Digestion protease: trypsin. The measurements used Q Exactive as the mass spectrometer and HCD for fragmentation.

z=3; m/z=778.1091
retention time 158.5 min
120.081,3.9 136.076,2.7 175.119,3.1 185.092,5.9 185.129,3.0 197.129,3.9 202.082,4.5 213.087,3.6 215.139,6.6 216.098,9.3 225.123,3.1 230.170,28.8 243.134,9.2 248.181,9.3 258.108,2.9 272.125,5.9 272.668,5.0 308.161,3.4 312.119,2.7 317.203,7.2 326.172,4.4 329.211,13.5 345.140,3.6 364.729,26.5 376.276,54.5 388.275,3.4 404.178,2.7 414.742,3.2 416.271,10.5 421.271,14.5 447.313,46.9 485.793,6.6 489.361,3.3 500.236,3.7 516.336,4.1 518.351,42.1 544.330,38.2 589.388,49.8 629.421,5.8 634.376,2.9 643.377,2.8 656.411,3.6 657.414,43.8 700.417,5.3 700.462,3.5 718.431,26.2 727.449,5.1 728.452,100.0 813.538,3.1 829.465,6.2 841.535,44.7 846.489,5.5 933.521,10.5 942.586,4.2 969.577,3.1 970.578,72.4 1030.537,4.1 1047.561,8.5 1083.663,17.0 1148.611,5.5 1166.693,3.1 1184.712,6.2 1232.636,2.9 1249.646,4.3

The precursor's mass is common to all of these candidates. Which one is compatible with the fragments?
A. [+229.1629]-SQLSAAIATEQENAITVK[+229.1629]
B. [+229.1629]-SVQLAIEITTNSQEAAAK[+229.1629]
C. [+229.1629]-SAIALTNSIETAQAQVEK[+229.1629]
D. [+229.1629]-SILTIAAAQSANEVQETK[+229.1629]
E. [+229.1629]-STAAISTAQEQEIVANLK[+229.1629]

Choice B ([+229.1629]-SVQLAIEITTNSQEAAAK[+229.1629]). The b and y ion matches total 2 for A, 18 for B, 2 for C, 2 for D and 3 for E.

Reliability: 0.99
Ions assigned: {"185.13": "internal LA", "197.13": "internal IT-H2O", "202.08": "internal NS", "215.14": "internal IT", "216.10": "internal TN", "225.12": "internal IE-H2O", "230.17": "whole tag", "243.13": "internal IE", "258.11": "internal QE", "272.13": "internal EAA", "317.20": "b1", "345.14": "internal SQE", "376.28": "y1", "388.28": "a2", "404.18": "internal TTNS", "414.74": "y6-H2O++", "416.27": "b2", "447.31": "y2", "516.34": "a3", "518.35": "y3", "544.33": "b3", "589.39": "y4", "629.42": "a4", "657.41": "b4", "700.42": "y5-H2O", "718.43": "y5", "728.45": "b5", "813.54": "a6", "829.47": "y6-NH3", "841.54": "b6", "846.49": "y6", "933.52": "y7", "942.59": "a7", "970.58": "b7", "1030.54": "y8-NH3", "1047.56": "y8", "1083.66": "b8", "1148.61": "y9", "1166.69": "b9-H2O", "1184.71": "b9", "1232.64": "y10-NH3"}